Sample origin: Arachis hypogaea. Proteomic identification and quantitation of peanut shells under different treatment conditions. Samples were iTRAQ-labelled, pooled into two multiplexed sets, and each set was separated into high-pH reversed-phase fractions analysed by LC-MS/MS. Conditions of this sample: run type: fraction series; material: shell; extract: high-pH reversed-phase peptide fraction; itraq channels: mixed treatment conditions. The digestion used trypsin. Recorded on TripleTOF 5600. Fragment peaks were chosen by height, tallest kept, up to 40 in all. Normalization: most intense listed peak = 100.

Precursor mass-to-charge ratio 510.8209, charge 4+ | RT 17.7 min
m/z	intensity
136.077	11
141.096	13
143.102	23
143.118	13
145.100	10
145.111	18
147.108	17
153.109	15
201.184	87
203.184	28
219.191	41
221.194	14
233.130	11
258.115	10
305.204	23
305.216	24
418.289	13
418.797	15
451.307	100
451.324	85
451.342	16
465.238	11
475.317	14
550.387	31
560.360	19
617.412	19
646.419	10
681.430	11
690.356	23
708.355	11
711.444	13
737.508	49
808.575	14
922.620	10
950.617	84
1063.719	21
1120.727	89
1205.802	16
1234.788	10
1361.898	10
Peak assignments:
451.324: y1 +K[iTRAQ8plex]
550.387: y2 +V
737.508: b1 +[iTRAQ8plex]-K[iTRAQ8plex]
418.797: b2^2 +V
950.617: b3 +N
1063.719: b4 +L
1120.727: b5 +G
617.412: b6^2 +I
1361.898: b7 +Q
681.430: b7^2
808.575: a2
922.620: a3
Sequence: [iTRAQ8plex]-K[iTRAQ8plex]VNLGIQEVK[iTRAQ8plex] - 0.99
Elemental formula: C71[13C]21H162N23[15N]3O24 | Calculated monoisotopic mass: 2039.2871 Da | Intensity explained: 42% | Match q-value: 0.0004 | Observed mass: 2039.254 Da | Stretches of unproven order: none